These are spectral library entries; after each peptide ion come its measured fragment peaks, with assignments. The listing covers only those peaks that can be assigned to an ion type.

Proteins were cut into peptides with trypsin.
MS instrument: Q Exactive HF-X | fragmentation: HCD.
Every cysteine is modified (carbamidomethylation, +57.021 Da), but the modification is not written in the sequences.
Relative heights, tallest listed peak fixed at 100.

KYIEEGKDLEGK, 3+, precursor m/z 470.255
129.104/100 [y1-H2O]
464.580/52 [prec-NH3 3+]
204.137/49 [y2]
136.078/43 [immonium Y]
249.163/36 [int(YI-CO)]
640.831/34 [y11 2+]
561.296/28 [y5]
559.299/26 [y10 2+]
1004.502/23 [y9]
373.711/22 [y7 2+]
102.057/18 [immonium E]
186.126/16 [y2-H2O]
147.115/13 [y1]
746.414/13 [y7]
277.158/12 [int(YI)]
446.268/12 [y4]
130.088/11 [y1-NH3]
875.459/11 [y8]
493.751/10 [y9-H2O 2+]
275.141/9 [b2-NH3]
243.137/9 [int(IE)]
215.142/8 [int(IE-CO)]
502.754/8 [y9 2+]
315.171/8 [y3-H2O]
201.126/7 [int(DL-CO)]
333.183/7 [y3]
429.230/6 [y8-H2O 2+]
534.301/6 [b4]
986.493/6 [y9-H2O]
229.122/5 [int(DL)]
543.283/5 [y5-H2O]
101.109/5 [a1]
405.258/5 [b3]
482.250/4 [b8 2+]
438.231/4 [y8 2+]
How sure: near certain

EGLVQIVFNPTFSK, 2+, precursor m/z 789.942
300.159/100 [b3]
579.321/75 [y5]
939.506/72 [y8]
187.074/55 [b2]
1052.590/51 [y9]
840.436/51 [y7]
381.218/39 [y3]
1180.651/38 [y10]
693.365/30 [y6]
1163.627/23 [y10-NH3]
341.223/20 [int(LVQ)]
282.149/18 [b3-H2O]
527.288/18 [b5]
509.279/16 [b5-H2O]
272.164/16 [a3]
234.148/15 [y2]
120.083/12 [immonium F]
581.823/11 [y10-H2O 2+]
640.375/10 [b6]
129.104/10 [y1-H2O]
169.063/10 [b2-H2O]
1279.726/10 [y11]
How sure: near certain

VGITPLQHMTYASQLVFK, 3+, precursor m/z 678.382
831.948/100 [y14 2+]
294.185/55 [y2]
882.472/47 [y15 2+]
967.527/37 [y17 2+]
215.142/30 [int(IT)]
1056.587/30 [y9]
272.164/29 [int(GIT)]
157.099/26 [b2]
129.104/25 [a2]
147.115/24 [y1]
371.234/24 [b4]
1187.629/24 [y10]
1324.690/23 [y11]
270.185/23 [b3]
136.077/21 [immonium Y]
339.207/21 [int(PLQ)]
120.082/18 [immonium F]
187.146/18 [int(IT-CO)]
143.120/16 [int(GI-CO)]
955.536/16 [y8]
353.223/15 [b4-H2O]
721.435/15 [y6]
171.115/15 [int(GI)]
718.368/15 [y12-NH3 2+]
792.475/14 [y7]
393.257/14 [y3]
476.270/12 [int(PLQH)]
254.153/12 [int(GIT-H2O)]
662.848/11 [y11 2+]
717.872/11 [y12-H2O 2+]
607.308/10 [int(PLQHM)]
823.440/10 [y14-NH3 2+]
708.360/10 [int(PLQHMT)]
506.339/9 [y4]
101.073/9 [immonium Q]
199.111/8 [int(TP)]
197.131/8 [y3 2+]
211.147/7 [int(PL)]
726.884/7 [y12 2+]
How sure: very likely